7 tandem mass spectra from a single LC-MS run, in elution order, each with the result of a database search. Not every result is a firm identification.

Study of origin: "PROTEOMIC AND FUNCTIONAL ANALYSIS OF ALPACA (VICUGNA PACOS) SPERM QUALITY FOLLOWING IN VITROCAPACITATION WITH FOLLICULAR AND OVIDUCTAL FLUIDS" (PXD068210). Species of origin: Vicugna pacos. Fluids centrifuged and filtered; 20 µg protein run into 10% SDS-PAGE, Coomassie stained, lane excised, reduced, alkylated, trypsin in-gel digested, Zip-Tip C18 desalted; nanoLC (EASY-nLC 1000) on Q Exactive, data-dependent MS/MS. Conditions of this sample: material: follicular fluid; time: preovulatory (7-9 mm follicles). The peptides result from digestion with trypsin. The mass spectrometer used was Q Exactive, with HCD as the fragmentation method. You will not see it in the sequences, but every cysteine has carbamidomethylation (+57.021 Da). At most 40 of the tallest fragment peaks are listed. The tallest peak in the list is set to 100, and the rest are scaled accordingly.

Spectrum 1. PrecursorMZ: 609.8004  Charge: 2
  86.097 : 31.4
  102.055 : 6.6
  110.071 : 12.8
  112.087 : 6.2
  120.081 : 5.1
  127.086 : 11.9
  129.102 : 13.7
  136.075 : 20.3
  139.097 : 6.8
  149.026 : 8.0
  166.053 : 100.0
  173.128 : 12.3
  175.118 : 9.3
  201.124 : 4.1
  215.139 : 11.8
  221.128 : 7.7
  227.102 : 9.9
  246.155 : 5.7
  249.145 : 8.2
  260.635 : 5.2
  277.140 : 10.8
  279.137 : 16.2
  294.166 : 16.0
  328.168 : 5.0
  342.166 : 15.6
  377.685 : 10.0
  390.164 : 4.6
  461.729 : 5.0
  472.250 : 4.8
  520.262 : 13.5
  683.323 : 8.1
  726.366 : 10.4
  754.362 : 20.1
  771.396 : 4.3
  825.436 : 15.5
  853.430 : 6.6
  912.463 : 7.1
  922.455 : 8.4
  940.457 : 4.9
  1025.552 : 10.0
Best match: RHPEYAVSLM(+15.99)
Confidence in the match: 99%
Could also be: n/a
Ions assigned: 166.053 y1, 86.097 Imm-L/I, 136.075 Imm-Y, 754.362 b6, 279.137 y2, 294.166 b2, 342.166 b5^2, 825.436 a7, 520.262 b4, 110.071 Imm-H, 173.128 internal-SL-CO, 215.139 y2-CH4SO, 277.140 b2-NH3, 726.366 a6, 377.685 b6^2, 227.102 internal-PE, 922.455 b8-H2O, 683.323 b5, 912.463 a8, 853.430 b7, 102.055 Imm-E, 112.087 Imm-R-NH3, 461.729 b8-H2O^2, 940.457 b8, 390.164 internal-PEY, 201.124 internal-SL

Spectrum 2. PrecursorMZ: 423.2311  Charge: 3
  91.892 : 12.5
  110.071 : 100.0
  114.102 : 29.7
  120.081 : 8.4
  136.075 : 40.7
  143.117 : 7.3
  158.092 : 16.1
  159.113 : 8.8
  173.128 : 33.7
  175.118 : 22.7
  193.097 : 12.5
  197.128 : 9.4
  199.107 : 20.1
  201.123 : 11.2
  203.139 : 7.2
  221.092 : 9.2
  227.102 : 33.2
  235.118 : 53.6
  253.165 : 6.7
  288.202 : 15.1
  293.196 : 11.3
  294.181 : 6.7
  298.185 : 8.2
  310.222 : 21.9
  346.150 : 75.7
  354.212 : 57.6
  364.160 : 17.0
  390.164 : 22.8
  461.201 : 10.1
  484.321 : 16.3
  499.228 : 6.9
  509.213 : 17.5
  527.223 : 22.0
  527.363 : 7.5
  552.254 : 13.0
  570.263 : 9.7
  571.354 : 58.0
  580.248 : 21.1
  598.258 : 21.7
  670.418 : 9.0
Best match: NREEAPSLRPV
Confidence in the match: 55%
Could also be: n/a
Ions assigned: 571.354 y5, 354.212 y3-NH3, 484.321 y4, 197.128 y2-H2O

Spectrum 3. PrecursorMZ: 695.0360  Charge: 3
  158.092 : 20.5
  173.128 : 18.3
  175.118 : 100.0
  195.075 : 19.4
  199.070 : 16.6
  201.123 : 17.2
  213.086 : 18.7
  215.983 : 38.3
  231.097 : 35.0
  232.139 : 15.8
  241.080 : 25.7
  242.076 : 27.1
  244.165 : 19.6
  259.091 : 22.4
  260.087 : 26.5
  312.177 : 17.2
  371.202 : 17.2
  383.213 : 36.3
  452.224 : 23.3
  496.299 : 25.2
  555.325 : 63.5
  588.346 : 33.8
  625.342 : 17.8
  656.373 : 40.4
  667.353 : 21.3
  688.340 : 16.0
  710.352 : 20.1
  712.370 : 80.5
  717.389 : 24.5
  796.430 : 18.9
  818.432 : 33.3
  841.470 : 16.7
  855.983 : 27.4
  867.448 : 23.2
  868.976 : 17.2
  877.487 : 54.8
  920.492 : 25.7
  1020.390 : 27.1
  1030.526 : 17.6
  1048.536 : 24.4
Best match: EEAPSLRPVSPPISK(+43.01)GGYR
Confidence in the match: 35%
Could also be: n/a
Ions assigned: 175.118 y1, 877.487 y16^2, 231.097 a2, 241.080 b2-H2O, 920.492 y8, 1048.536 b10-H2O, 452.224 y4, 259.091 b2, 158.092 y1-NH3, 710.352 y6, 868.976 y16-NH3^2

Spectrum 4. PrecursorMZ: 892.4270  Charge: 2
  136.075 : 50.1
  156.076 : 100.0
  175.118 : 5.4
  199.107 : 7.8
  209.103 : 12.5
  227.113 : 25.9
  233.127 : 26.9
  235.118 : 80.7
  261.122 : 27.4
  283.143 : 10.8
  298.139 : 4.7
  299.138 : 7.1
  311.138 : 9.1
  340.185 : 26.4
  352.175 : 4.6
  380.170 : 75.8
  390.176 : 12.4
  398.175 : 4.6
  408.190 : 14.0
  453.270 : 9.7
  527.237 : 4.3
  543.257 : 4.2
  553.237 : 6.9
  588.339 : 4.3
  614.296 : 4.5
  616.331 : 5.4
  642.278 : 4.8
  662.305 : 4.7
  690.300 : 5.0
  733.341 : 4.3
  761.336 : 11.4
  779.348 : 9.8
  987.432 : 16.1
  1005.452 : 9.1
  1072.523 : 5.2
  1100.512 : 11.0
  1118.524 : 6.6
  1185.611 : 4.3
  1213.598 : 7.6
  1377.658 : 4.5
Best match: HPYFYAPELLYYAH
Confidence in the match: 99%
Could also be: n/a
Ions assigned: 156.076 y1, 235.118 b2, 380.170 b3-H2O, 136.075 Imm-Y, 261.122 internal-PY, 233.127 internal-PY-CO, 340.185 internal-PEL, 227.113 y2, 987.432 b8-H2O, 408.190 internal-PYF, 209.103 y2-H2O, 390.176 y3, 761.336 b6-H2O, 1100.512 b9-H2O, 283.143 internal-YF-CO, 779.348 b6, 453.270 internal-PELL, 311.138 internal-YF, 1213.598 b10-H2O, 553.237 y4, 1118.524 b9, 616.331 internal-PELLY, 690.300 b5-H2O, 298.139 internal-APE, 527.237 b4-H2O

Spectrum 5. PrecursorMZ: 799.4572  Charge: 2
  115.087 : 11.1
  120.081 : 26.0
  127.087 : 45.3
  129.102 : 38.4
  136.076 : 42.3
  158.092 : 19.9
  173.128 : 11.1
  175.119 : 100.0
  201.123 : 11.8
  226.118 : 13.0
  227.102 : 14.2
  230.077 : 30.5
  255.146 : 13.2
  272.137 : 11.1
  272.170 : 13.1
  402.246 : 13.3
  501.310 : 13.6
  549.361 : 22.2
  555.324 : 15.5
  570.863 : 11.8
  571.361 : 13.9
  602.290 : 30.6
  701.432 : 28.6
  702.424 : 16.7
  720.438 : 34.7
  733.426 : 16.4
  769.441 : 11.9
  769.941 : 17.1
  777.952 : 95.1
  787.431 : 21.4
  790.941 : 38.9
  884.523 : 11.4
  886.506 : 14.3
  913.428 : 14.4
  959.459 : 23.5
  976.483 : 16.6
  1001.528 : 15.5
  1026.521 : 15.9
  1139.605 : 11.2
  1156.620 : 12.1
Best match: DNLDRDIALLK(+43.01)LR
Confidence in the match: 90%
Could also be: n/a
Ions assigned: 175.119 y1, 790.941 p-NH3^2, 230.077 b2, 158.092 y1-NH3, 733.426 y12-NH3^2, 1026.521 b9, 571.361 y9^2 M+1, 570.863 y9^2, 1139.605 b10

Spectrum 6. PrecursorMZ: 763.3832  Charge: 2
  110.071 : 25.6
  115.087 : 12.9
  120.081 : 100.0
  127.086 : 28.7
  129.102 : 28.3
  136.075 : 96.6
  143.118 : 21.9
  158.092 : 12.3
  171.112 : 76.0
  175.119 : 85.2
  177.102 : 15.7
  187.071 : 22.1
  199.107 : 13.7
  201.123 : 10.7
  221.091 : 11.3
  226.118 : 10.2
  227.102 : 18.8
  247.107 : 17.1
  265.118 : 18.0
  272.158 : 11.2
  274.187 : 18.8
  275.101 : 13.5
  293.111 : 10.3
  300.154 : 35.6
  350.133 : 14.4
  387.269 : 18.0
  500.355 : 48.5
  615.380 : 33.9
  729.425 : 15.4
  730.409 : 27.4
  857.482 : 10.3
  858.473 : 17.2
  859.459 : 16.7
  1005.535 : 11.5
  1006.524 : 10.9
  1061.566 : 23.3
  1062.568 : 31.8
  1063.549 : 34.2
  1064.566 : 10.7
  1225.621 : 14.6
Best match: LGEYGFQN(+0.98)DILVR isolated at M+1
Confidence in the match: 70%
Could also be: LGEYGFQ(+0.98)NDILVR isolated at M+1 (prob. 15%)
Ions assigned, assuming the first: 120.081 Imm-F, 136.075 Imm-Y, 175.119 y1, 171.112 b2, 500.355 y4, 300.154 b3, 615.380 y5, 730.409 y6, 187.071 internal-GE, 143.118 a2, 274.187 y2, 265.118 internal-EY-CO, 387.269 y3, 858.473 y7, 1225.621 y10, 350.133 internal-GEY, 275.101 internal-EY-H2O, 158.092 y1-NH3, 1005.535 y8, 221.091 internal-YG, 272.158 a3, 293.111 internal-EY

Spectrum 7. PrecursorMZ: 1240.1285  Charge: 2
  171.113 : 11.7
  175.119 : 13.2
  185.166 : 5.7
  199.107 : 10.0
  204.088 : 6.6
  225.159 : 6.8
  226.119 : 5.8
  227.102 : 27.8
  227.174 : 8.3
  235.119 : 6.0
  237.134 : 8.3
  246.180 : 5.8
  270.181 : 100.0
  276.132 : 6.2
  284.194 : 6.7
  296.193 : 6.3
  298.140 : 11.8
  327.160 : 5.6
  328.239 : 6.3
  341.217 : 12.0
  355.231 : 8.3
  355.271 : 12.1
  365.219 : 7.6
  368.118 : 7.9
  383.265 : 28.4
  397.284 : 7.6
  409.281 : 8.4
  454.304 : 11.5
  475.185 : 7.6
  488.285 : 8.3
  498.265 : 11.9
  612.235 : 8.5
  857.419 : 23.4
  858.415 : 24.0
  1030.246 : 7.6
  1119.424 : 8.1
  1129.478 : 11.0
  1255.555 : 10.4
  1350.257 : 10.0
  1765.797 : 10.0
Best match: GLVLIAFSQYLQQCPFDDHVK isolated at M+1
Confidence in the match: 85%
Could also be: n/a
Ions assigned: 270.181 b3, 383.265 b4, 858.415 y7 M+1, 857.419 y7, 355.271 a4, 498.265 y4, 171.113 b2, 1255.555 y10-H2O, 368.118 internal-DDH, 475.185 internal-PFDD, 246.180 y2